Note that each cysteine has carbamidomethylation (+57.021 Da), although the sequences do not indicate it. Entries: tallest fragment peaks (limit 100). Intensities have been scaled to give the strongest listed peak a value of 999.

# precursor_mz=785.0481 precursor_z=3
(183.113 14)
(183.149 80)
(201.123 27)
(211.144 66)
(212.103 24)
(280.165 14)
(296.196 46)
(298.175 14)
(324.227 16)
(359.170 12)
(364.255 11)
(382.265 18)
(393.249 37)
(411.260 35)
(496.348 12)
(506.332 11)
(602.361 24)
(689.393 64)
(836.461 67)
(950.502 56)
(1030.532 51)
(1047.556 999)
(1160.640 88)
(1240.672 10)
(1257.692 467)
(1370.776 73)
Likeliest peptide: unknown
Neutral mass: 2352.122 Da

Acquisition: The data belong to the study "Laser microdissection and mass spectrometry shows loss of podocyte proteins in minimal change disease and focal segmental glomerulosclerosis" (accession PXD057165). The biological source of the sample is Homo sapiens. The sample: material: kidney glomeruli (laser-microdissected, FFPE biopsy); clinical group: membranous nephropathy. Proteins were digested with trypsin. Instrument: Q Exactive.